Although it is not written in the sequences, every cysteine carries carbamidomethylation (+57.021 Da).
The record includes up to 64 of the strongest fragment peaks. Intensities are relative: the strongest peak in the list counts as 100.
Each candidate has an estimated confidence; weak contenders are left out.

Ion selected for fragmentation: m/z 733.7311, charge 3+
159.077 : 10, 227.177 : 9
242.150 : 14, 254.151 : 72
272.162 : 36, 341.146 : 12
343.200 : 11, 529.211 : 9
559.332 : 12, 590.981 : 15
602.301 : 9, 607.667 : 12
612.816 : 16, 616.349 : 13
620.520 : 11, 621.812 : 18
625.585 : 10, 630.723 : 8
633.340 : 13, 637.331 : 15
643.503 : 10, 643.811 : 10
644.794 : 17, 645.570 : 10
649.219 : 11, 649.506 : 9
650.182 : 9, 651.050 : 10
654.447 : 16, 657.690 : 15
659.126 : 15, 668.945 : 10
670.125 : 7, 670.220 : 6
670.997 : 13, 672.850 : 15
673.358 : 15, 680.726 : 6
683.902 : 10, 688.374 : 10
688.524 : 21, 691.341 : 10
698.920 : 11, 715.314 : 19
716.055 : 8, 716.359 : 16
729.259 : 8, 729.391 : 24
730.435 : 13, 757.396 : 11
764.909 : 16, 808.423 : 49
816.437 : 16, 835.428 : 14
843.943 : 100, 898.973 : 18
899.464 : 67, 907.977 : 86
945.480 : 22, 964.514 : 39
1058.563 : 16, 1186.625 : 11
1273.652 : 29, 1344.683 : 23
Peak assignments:
ion	m/z
y4+	559.332
y5+	688.374
y6+	816.437
y7+	945.480
y8+	1058.563
y9+	1186.625
y10+	1273.652
y10++	637.331
y11+	1344.683
y11++	672.850
y12++	729.391
y13++	764.909
y14++	808.423
y15++	843.943
y16++	907.977
y17++	964.514
b2+	159.077
b3+	272.162
b17++	898.973
y15-NH3++	835.428
y16-NH3++	899.464
b3-H2O+	254.151
internal-LL	227.177
internal-LQ	242.150
internal-ASAL	343.200
Suggested sequence: ASLLQASALASQLEQERQQK
Reliability: high
Modifications: none
Precursor mass error: +2.7 ppm
Share of listed intensity explained: 61%
Bonds covered: 16 of 19
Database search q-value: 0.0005
Protein: Myosin phosphatase Rho-interacting protein (Mprip, Q5SWZ5)
Protein positions: 1275-1294
Observed mass: 2198.171 Da
Order not shown by the fragments: A1-S2, Q18-K20

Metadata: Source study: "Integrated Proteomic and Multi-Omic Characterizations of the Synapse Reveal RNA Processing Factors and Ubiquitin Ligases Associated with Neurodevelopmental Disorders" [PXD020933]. Organisms in this study: Homo sapiens and Mus musculus. Sample details: material: cortex; genotype: wild type; treatment: immunoprecipitation with anti-CUL3; time: adult; extract: immunoprecipitate. Enzyme used for proteolysis: trypsin. Peptides were fragmented with HCD and the spectra were recorded on Q Exactive.